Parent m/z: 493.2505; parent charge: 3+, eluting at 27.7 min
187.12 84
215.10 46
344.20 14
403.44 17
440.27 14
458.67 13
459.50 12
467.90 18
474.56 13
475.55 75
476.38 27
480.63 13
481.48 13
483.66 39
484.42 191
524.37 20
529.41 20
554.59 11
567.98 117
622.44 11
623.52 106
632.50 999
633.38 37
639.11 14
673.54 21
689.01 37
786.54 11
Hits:
1) TLESLEGDEKTGAK 99%
Elemental formula: C61H104N16O26
Error: -0.7 ppm
Explained intensity: 71%
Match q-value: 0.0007
From protein: Chaperonin GroEL (groEL, A0A1M5YVS5)
Taxon: Butyrivibrio fibrisolvens
Order not fixed by the main ion series: S4-E6, G7-K14
Peak labels: [(187.12, "a2"), (215.10, "b2"), (567.98, "y11 2+"), (623.52, "y12-H2O 2+"), (632.50, "y12 2+"), (673.54, "b6"), (689.01, "y13 2+")]

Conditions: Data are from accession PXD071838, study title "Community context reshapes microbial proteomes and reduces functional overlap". Proteolysis was carried out with trypsin. The spectra were recorded with CID fragmentation. The fragment scans are low resolution (about ±0.5 m/z).